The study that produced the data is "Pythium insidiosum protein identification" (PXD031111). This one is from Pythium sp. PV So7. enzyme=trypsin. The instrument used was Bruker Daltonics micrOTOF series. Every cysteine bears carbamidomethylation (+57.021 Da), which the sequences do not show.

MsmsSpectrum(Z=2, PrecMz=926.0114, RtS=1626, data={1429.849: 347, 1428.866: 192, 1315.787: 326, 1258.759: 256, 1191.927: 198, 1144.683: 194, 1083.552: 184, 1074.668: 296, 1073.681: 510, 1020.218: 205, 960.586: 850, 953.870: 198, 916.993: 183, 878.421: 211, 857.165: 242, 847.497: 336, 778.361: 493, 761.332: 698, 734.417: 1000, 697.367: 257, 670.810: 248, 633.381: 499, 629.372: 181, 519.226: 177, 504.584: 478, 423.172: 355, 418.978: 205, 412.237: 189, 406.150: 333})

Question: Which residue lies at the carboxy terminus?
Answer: Arginine, written R.

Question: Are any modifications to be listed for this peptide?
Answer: No, there is none to report.

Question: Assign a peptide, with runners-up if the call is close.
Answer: QYMLGNALLITPVVYR
Posterior probability: 99%

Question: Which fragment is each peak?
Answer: y5 at 633.38, y6 at 734.42, y7 at 847.50, y8 at 960.59, y9 at 1073.68, y11 at 1258.76, y12 at 1315.79, y13 at 1428.87, b3 at 423.17, b7 at 778.36, b3-NH3 at 406.15, b4-NH3 at 519.23, b7-NH3 at 761.33

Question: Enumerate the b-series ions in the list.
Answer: b3 and b7.

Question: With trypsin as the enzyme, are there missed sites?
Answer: No.